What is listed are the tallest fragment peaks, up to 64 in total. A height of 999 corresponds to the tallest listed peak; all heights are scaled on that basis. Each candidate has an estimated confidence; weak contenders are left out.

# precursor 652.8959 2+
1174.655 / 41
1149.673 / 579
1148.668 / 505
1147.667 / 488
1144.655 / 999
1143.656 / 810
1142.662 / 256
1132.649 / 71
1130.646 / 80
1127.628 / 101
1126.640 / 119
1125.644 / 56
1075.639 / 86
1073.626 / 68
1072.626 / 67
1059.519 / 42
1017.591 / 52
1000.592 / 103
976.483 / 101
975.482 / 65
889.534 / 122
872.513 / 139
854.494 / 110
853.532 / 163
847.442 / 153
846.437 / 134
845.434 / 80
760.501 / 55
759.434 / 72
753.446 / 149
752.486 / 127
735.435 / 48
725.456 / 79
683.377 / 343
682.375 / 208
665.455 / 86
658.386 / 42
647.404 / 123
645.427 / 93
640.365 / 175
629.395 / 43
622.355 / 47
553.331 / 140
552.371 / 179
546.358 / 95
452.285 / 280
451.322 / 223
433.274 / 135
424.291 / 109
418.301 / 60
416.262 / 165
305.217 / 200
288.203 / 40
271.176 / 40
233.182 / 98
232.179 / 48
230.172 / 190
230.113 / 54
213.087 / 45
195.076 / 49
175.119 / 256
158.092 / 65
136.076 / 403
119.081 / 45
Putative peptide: (+304.21)-QLTLEQLR (99%)
Formula: C51[13C]7H102N14[15N]2O17
Theoretical neutral mass: 1303.7784 Da
Precursor error: -0.9 ppm
Matched intensity: 16%
Bond coverage: 6 of 7
Species: Homo sapiens
Measured neutral mass: 1303.777 Da
Residues the ladder does not order: L4-E5
Explained peaks:
1174.655 / 41 [?]
1149.673 / 579 [?]
1148.668 / 505 [?]
1147.667 / 488 [?]
1144.655 / 999 [?]
1143.656 / 810 [?]
1142.662 / 256 [?]
1132.649 / 71 [?]
1130.646 / 80 [?]
1127.628 / 101 [?]
1126.640 / 119 [?]
1125.644 / 56 [?]
1075.639 / 86 [?]
1073.626 / 68 [?]
1072.626 / 67 [?]
1059.519 / 42 [?]
1017.591 / 52 [b6]
1000.592 / 103 [?]
976.483 / 101 [?]
975.482 / 65 [?]
889.534 / 122 [b5]
872.513 / 139 [y7]
854.494 / 110 [?]
853.532 / 163 [?]
847.442 / 153 [?]
846.437 / 134 [?]
845.434 / 80 [?]
760.501 / 55 [?]
759.434 / 72 [y6]
753.446 / 149 [?]
752.486 / 127 [?]
735.435 / 48 [?]
725.456 / 79 [?]
683.377 / 343 [?]
682.375 / 208 [?]
665.455 / 86 [?]
658.386 / 42 [y5]
647.404 / 123 [b3]
645.427 / 93 [?]
640.365 / 175 [?]
629.395 / 43 [b3-H2O]
622.355 / 47 [?]
553.331 / 140 [?]
552.371 / 179 [?]
546.358 / 95 [b2]
452.285 / 280 [?]
451.322 / 223 [?]
433.274 / 135 [b1]
424.291 / 109 [?]
418.301 / 60 [?]
416.262 / 165 [y3]
305.217 / 200 [cleaved tag]
288.203 / 40 [y2]
271.176 / 40 [y2-NH3]
233.182 / 98 [?]
232.179 / 48 [?]
230.172 / 190 [?]
230.113 / 54 [?]
213.087 / 45 [?]
195.076 / 49 [?]
175.119 / 256 [y1]
158.092 / 65 [y1-NH3]
136.076 / 403 [?]
119.081 / 45 [?]

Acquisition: The sample material stems from Homo sapiens. The study extends TMTpro isobaric tagging to a 35-plex set by adding deuterium-containing reporter variants, normalising non-deuterated and deuterated channels as separate sub-plexes joined by a bridge channel. The approach was applied to compare protein expression between human cell lines and to a cysteine chemoproteomics experiment for compounds binding Pin1 cysteine-113. Proteins were digested with trypsin. Acquired with HCD fragmentation.